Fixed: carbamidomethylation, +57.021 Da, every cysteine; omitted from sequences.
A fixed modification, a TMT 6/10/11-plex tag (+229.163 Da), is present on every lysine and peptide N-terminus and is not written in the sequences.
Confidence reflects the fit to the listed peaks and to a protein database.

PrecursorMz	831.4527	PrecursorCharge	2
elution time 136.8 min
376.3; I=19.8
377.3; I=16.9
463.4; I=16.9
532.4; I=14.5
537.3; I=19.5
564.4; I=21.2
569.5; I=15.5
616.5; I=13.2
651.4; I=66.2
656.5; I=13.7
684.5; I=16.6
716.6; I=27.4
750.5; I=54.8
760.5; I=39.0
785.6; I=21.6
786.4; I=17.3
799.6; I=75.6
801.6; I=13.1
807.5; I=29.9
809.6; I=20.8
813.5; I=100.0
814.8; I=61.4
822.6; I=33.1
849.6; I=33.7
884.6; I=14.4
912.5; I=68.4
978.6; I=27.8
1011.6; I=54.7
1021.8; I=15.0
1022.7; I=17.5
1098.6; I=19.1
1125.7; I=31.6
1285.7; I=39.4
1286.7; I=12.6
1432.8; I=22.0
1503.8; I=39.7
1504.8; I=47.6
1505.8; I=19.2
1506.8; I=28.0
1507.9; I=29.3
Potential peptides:
1. FCFEVVSTSK: firm
Elemental formula: C70[13C]8H122N14[15N]2O21S
Mass error: +0.5 ppm
Bonds covered: 9 of 9
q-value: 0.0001
Observed mass: 1660.891 Da
Order taken from the database: none
Annotated peaks: 813.5 (b4), 912.5 (b5), 651.4 (y4), 750.5 (y5), 1011.6 (b6), 1285.7 (y9), 849.6 (y6), 822.6 (precursor-H2O++), 1125.7 (y8), 978.6 (y7), 785.6 (a4), 564.4 (y3), 376.3 (y1), 537.3 (b2), 1098.6 (b7), 463.4 (y2), 377.3 (b1), 684.5 (b3), 656.5 (a3)

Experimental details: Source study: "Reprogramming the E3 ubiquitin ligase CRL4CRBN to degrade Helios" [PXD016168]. Origin (species): Homo sapiens. Sample details: run type: fraction series; strain: Jurkat; material: cells; health: T-cell acute lymphoblastic leukemia cell line; time: 4 hours; tmt channels: vehicle (DMSO) x3, ALV1 1 µM, ALV2 1 µM; fraction: 10. Cleavage enzyme: trypsin. How were the spectra acquired? On Orbitrap Fusion Lumos, using CID. MS2 resolution: low (0.5 m/z tolerance).